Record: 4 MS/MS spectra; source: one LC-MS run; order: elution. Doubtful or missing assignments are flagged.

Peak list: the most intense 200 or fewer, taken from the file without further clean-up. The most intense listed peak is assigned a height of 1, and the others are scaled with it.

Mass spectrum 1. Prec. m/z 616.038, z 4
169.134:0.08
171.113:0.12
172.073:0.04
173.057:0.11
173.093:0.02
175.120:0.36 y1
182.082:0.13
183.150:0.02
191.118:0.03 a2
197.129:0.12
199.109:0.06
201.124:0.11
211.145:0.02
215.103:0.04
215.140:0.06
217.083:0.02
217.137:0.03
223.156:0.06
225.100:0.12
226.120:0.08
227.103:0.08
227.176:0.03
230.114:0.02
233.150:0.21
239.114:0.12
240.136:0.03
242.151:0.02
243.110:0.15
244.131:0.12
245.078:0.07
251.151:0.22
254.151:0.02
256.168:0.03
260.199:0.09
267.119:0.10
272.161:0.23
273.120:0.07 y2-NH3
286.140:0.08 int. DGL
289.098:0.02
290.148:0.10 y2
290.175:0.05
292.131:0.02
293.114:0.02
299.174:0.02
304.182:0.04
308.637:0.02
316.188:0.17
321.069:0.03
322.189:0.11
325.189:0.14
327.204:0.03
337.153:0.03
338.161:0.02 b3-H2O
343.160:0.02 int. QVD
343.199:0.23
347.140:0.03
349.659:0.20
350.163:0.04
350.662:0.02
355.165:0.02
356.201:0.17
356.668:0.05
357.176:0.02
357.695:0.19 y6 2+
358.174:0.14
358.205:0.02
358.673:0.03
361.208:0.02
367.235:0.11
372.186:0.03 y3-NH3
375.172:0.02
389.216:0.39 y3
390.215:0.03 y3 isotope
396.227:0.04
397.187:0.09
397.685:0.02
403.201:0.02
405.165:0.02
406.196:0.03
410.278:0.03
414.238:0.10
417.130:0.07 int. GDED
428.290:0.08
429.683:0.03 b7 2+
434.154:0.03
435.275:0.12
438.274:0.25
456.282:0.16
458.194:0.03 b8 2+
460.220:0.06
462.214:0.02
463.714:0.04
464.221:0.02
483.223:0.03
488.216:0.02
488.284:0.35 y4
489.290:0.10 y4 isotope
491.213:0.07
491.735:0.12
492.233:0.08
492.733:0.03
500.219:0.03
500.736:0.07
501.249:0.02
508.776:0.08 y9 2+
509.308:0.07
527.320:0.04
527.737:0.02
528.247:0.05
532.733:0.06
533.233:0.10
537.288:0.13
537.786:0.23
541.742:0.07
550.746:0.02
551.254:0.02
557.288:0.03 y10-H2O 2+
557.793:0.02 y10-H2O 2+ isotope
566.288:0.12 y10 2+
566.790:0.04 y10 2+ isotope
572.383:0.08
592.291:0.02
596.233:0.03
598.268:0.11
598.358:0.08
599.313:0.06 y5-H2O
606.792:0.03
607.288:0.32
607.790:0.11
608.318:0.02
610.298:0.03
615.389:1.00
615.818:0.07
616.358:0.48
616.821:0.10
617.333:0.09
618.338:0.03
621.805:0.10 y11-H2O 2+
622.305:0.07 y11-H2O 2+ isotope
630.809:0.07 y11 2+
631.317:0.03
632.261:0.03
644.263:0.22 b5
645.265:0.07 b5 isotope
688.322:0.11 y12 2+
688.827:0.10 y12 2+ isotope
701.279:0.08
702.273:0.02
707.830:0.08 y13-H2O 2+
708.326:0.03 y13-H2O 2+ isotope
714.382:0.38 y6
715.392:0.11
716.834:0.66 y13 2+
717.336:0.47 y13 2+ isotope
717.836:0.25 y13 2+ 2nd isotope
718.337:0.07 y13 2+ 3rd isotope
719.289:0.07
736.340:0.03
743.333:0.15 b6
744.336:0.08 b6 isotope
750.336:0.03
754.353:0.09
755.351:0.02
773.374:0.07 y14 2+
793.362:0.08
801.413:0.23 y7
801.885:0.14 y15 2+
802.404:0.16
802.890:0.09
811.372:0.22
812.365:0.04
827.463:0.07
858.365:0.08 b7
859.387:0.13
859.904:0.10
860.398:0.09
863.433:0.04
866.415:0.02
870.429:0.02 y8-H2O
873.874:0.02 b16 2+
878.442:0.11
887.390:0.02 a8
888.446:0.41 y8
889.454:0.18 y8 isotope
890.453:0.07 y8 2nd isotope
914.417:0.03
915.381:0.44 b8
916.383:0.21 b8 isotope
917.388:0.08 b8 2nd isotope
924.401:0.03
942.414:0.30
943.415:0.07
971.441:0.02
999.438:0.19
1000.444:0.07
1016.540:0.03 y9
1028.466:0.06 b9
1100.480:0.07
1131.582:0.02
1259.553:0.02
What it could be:
  AFHC(+57.02)QVDGLGDEDKSSPEVVDR via the M+1 peak: high, 99%
Bond coverage: 16 of 21 | Order not shown by the fragments: A1-Q5, P17-E18

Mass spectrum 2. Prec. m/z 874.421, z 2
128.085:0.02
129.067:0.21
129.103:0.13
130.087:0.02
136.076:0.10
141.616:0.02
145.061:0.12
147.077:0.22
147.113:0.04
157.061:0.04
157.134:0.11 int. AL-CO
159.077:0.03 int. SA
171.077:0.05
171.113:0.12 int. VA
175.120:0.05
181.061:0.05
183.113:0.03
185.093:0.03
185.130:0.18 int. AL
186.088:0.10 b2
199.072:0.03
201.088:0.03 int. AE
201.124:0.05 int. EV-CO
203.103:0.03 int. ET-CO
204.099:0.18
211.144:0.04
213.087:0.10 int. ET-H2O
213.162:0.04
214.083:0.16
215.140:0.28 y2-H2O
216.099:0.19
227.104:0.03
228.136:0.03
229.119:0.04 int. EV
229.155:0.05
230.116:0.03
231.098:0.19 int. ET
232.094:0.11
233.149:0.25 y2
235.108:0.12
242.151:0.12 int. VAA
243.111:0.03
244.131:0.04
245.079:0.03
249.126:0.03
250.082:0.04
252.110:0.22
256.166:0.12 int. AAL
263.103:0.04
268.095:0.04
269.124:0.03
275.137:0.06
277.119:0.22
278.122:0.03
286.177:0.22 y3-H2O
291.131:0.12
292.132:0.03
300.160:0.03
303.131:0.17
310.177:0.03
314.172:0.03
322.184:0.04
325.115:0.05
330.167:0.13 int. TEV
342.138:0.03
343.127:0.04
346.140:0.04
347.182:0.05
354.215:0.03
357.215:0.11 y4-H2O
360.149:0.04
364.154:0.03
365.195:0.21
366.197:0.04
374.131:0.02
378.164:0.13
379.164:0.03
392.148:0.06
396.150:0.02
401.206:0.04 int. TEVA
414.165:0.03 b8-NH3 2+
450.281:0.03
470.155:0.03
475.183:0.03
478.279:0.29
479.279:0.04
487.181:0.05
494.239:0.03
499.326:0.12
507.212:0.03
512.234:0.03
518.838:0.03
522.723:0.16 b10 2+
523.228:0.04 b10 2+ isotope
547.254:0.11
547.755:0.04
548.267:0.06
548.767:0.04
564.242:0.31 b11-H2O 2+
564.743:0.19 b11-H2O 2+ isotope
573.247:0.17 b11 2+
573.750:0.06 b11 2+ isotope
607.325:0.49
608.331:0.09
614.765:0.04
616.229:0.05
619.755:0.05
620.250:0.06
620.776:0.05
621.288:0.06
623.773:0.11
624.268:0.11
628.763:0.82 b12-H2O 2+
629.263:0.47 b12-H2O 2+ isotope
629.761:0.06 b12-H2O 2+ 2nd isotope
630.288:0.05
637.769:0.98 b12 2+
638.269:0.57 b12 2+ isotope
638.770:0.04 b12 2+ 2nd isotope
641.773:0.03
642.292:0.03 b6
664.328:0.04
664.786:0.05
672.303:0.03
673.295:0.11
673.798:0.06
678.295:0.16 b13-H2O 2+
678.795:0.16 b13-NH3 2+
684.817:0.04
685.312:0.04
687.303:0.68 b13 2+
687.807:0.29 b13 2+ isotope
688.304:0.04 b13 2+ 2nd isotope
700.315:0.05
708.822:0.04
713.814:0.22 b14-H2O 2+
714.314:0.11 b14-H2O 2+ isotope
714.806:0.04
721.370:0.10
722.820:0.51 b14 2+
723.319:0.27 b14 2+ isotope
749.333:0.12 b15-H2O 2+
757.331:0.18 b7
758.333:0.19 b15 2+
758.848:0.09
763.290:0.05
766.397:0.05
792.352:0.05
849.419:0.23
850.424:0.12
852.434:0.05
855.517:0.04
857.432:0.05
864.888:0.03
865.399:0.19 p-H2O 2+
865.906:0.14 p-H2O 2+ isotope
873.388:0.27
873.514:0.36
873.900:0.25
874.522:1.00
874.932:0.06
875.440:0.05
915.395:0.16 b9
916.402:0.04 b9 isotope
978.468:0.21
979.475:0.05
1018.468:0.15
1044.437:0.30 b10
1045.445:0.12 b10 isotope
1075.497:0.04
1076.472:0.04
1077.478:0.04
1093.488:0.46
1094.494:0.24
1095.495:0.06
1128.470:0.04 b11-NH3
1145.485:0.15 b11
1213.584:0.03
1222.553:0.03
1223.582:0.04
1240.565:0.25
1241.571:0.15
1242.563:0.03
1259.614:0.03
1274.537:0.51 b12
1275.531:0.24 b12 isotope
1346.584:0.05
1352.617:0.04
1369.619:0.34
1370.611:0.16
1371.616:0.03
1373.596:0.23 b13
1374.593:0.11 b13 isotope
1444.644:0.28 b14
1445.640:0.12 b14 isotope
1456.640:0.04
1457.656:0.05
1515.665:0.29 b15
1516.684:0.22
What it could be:
  NANDRADSAETEVAALT: fairly high, 90%
Bond coverage: 10 of 16 | Order not shown by the fragments: N1-A2, N3-A6, S8-A9, L16-T17

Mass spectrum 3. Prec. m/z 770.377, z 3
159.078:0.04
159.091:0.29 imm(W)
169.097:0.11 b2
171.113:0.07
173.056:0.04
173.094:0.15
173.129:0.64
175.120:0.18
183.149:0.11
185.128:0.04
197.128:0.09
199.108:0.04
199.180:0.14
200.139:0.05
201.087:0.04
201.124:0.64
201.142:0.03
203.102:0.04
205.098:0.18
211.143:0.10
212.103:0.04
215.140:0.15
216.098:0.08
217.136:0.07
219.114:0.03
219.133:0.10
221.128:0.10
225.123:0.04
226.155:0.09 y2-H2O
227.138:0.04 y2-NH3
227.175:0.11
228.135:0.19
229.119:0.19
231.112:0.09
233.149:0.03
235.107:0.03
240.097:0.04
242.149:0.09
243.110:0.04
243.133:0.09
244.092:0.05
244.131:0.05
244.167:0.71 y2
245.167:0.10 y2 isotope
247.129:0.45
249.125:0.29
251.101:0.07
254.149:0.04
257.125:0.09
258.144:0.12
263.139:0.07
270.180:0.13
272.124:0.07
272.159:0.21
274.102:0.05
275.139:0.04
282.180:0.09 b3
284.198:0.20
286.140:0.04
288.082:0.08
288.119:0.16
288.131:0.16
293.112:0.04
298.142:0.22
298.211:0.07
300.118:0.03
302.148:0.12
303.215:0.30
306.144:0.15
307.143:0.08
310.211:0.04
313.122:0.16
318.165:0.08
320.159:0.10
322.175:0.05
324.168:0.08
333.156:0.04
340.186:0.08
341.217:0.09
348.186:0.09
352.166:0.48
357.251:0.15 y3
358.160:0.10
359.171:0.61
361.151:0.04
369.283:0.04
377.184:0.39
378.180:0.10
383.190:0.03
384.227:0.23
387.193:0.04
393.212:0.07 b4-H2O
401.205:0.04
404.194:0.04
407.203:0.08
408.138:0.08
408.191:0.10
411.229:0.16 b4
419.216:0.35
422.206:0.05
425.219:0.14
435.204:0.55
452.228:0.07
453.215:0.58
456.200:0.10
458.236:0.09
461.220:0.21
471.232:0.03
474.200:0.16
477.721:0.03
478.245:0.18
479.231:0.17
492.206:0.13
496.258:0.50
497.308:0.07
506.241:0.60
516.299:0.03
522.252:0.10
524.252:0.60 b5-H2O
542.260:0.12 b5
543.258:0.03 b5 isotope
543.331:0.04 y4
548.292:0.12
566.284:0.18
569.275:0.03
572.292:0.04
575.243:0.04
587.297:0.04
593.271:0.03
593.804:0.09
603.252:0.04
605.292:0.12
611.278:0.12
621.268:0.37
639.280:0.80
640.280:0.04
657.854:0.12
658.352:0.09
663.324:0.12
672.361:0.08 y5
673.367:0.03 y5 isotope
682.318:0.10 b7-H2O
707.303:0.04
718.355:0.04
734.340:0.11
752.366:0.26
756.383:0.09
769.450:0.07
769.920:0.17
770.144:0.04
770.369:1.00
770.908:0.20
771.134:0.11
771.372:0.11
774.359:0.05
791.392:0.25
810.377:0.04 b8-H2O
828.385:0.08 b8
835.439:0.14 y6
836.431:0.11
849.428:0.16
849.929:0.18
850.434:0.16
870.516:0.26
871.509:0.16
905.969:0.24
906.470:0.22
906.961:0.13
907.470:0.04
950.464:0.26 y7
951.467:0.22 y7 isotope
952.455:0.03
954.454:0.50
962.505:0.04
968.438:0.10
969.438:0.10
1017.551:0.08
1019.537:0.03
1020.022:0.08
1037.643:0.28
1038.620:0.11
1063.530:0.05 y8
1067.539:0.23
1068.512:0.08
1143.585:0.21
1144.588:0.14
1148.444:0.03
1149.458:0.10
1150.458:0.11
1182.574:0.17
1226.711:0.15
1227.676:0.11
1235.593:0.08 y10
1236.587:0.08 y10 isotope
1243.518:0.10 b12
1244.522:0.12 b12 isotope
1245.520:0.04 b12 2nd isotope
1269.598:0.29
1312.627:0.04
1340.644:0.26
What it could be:
  APIEMGTQQDGDIDYEWLPK via the M+3 peak: medium, 80%

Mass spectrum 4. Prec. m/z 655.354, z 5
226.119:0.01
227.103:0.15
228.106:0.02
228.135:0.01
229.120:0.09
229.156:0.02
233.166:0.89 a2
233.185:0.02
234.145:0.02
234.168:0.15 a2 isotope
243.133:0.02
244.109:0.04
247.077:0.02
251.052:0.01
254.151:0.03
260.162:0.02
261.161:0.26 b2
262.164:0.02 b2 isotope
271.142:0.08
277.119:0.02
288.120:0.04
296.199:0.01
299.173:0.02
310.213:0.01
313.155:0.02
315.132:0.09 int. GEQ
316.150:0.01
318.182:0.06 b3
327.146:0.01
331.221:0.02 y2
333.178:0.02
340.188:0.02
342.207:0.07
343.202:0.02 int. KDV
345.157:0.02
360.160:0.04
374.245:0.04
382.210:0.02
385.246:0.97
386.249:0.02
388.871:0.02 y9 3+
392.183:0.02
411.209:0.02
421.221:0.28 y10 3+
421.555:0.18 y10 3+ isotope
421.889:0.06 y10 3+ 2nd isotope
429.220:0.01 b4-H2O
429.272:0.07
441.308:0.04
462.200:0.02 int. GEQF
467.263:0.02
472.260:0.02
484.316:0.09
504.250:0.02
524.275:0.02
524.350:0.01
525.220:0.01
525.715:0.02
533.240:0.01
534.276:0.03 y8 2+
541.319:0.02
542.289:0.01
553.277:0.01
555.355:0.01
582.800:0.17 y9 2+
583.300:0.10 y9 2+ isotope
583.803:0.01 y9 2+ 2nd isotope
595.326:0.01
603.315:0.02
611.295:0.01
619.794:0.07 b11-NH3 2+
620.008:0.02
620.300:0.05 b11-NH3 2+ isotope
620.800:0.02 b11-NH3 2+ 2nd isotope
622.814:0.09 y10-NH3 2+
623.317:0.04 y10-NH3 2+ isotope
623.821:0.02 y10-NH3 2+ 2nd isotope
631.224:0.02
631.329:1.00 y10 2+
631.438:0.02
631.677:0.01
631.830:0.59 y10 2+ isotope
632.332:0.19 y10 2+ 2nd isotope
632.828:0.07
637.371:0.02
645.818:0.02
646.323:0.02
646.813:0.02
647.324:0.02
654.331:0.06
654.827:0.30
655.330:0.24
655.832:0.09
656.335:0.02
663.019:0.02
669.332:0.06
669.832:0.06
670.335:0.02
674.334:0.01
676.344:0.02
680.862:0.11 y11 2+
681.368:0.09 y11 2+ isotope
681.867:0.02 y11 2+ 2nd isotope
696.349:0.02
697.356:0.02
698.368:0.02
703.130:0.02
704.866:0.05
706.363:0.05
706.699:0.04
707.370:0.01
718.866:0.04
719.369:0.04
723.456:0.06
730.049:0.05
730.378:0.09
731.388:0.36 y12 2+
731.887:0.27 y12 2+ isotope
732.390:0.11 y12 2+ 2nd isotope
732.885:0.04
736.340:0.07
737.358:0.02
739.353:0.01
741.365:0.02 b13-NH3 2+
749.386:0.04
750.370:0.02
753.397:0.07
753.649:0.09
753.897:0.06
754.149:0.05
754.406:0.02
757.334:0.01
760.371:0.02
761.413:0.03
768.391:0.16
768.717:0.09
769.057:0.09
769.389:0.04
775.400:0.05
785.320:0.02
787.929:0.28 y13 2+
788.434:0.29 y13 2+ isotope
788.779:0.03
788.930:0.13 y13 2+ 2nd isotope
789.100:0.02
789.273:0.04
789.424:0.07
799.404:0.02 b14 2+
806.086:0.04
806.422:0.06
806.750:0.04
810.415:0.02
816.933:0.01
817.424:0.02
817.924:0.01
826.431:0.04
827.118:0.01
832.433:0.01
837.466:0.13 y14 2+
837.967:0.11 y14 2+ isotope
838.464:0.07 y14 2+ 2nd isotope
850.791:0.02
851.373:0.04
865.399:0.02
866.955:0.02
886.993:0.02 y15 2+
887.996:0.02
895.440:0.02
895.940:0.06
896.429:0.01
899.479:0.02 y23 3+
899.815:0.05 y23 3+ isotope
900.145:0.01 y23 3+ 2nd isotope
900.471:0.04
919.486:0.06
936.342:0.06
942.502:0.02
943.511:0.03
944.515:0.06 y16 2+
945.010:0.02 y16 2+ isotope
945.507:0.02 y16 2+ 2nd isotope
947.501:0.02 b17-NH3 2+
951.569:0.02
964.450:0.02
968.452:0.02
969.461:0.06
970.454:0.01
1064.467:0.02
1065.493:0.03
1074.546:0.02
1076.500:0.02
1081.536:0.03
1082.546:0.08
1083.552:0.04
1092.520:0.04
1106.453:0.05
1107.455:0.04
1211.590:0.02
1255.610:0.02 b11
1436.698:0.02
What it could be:
  FIGEQFADHPIKDVVLTVPPFFNQAERR via the M+2 peak: fairly high, 90%
Bond coverage: 14 of 27 | Order not shown by the fragments: F1-I2, E4-Q5, F6-I11, F21-E26

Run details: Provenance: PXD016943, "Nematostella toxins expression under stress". The sample is from Nematostella vectensis. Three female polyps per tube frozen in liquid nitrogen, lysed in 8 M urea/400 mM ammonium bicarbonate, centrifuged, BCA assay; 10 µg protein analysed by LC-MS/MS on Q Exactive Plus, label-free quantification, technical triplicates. Experimental condition: material: whole polyps (3 females pooled); strain: North Carolina population; treatment: control (20 °C, normal conditions). The digestion used trypsin. Peptide fragmentation: HCD.